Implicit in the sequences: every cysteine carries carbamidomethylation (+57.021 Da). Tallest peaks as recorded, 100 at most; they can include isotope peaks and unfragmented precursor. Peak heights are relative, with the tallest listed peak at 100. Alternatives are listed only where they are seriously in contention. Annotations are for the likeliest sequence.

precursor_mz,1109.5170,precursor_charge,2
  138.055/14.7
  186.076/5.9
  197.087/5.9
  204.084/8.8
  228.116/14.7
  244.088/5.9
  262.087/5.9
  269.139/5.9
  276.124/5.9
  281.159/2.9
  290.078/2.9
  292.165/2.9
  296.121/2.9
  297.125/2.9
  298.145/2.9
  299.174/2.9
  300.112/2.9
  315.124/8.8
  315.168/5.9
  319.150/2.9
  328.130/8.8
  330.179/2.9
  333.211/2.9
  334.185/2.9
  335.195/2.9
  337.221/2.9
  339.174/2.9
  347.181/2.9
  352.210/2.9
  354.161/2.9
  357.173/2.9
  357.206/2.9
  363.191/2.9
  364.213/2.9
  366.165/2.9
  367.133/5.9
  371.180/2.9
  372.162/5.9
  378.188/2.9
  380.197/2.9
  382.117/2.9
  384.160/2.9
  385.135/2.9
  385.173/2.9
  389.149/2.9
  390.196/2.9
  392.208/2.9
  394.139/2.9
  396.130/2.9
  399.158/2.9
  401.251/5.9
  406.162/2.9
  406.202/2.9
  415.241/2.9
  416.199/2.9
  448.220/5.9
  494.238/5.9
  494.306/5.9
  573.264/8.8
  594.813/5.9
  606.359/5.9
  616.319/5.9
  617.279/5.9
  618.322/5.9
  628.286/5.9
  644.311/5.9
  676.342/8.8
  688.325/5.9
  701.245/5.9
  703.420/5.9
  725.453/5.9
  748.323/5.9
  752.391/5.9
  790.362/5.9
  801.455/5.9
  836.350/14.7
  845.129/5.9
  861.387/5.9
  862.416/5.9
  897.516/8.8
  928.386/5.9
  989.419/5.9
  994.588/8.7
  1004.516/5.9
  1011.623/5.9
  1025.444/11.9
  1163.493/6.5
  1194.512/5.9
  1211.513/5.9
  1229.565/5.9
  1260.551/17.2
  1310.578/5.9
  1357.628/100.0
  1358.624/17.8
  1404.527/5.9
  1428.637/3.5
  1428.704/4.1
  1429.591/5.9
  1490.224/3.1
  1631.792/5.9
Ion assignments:
y12 1357.628
y12 M+1 1358.624
y11 1260.551
y6 836.350
internal NEA 315.124
y10 1163.493
y3 448.220
b7 790.362
b8 861.387
y13 1428.637
b3 357.173
Ranking:
1) LNEASFQAPPGGNVCEVDWK: 0.90
Modifications: only the fixed ones; Elemental formula: C97H144N26O32S; Precursor error: +1.5 ppm; Bonds covered: 7 of 19; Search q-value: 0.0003; Protein: Synaptophysin like 1 (SYPL1, A0A8W4FCL5); Location: 154-173; Precursor neutral mass: 2217.019 Da

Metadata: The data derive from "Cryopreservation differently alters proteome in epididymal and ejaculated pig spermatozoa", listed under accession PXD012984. The sample was sourced from Sus scrofa domesticus. Sample conditions: material: spermatozoa. The protein sample was treated with trypsin for digestion. What were the spectra measured on? TripleTOF 5600.